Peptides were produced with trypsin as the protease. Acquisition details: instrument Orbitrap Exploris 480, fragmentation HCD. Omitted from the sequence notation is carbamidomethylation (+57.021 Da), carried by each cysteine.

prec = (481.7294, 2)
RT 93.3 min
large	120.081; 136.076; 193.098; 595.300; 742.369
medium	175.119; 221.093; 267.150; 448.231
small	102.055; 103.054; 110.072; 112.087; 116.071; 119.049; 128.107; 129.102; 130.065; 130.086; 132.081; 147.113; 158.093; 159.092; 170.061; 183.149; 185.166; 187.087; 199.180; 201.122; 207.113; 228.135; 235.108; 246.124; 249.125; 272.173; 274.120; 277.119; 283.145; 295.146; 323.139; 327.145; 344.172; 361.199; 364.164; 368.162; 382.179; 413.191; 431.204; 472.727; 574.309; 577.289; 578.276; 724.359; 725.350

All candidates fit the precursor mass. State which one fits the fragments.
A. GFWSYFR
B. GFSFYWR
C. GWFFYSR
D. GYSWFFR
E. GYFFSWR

Result: E, GYFFSWR. Matched b and y ions by option: 1 for A, 2 for B, 1 for C, 3 for D and 7 for E.

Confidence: confident, 99%
Labelled peaks: 120.081 [Imm-F]; 193.098 [a2]; 136.076 [Imm-Y]; 742.369 [y5]; 595.300 [y4]; 448.231 [y3]; 175.119 [y1]; 221.093 [b2]; 267.150 [int. FF-CO]; 159.092 [Imm-W]; 344.172 [y2-NH3]; 274.120 [int. SW]; 431.204 [y3-NH3]; 361.199 [y2]; 158.093 [y1-NH3]; 295.146 [int. FF]; 246.124 [int. SW-CO]; 577.289 [y4-H2O]; 578.276 [y4-NH3]; 382.179 [int. FFS]; 472.727 [precursor-H2O²⁺]; 112.087 [Imm-R-NH3]; 364.164 [int. FFS-H2O]; 368.162 [b3]; 724.359 [y5-H2O]; 207.113 [int. FS-CO]; 235.108 [int. FS]